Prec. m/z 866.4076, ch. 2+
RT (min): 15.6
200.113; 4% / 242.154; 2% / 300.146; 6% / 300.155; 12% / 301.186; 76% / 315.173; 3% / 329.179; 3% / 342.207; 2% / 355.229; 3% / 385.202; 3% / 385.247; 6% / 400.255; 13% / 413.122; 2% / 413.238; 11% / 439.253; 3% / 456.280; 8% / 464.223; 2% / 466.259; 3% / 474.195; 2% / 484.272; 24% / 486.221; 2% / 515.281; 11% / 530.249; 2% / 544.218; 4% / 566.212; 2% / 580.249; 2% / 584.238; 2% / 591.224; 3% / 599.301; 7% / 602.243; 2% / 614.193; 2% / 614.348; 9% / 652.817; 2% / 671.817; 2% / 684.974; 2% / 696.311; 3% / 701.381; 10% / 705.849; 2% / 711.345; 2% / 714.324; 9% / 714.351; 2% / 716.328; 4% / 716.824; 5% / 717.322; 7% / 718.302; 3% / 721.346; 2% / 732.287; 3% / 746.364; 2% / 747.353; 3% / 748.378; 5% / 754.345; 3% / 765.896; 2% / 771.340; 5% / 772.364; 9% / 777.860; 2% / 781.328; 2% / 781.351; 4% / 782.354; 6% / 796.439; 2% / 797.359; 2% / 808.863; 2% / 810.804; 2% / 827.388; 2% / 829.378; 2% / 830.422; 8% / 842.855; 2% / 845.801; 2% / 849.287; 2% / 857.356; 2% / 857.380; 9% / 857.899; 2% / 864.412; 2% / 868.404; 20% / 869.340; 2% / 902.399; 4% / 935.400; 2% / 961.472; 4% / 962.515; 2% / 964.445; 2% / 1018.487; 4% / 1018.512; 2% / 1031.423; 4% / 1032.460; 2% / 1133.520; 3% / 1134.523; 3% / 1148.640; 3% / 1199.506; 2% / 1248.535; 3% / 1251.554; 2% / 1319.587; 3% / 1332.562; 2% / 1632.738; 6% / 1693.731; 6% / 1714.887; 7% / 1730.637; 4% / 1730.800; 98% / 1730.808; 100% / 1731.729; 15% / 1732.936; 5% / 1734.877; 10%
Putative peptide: VAELADDGMESVDVPGK
Estimated probability: 0.99
Monoisotopic mass: 1730.8033 Da
Error: -1.5 ppm
Share of listed intensity explained: 38%
Backbone bonds with an ion: 14 of 16
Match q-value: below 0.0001
Protein: Transcription termination factor Rho (rho, B2UQ10)
Position in protein: 63-79
Taxon: Akkermansia muciniphila
Fragment assignments:
- y(3), 301.186
- b(5), 484.272
- y(4), 400.255
- b(3), 300.155
- b(4), 413.238
- y(5), 515.281
- y(7), 701.381
- y(6), 614.348
- b(7), 714.324
- y(8), 830.422
- a(5), 456.280
- y(14)++ iso1, 717.322
- b(6), 599.301
- y(16), 1632.738
- b(8), 771.340
- y(14)++, 716.824
- y(9), 961.472
- y(10), 1018.487
- y(15)++, 781.351
- b(9), 902.399
- b(10), 1031.423
- b(5)-H2O, 466.259
- y(12), 1248.535
- b(7)-H2O, 696.311
- y(11) iso1, 1134.523
- y(11), 1133.520
- y(13), 1319.587
- b(13), 1332.562
- b(12)-H2O, 1199.506
- parent-NH3++, 857.899

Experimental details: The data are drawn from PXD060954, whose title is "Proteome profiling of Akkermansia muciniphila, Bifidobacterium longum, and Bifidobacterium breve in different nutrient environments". Organism: Akkermansia muciniphila ATCC BAA-835. The sample: strain: ATCC BAA-835; treatment: monoculture; medium: BHI base medium; material: cell pellet; time: 24 h. The enzyme used for digestion was trypsin. Note that the instrument was timsTOF Pro.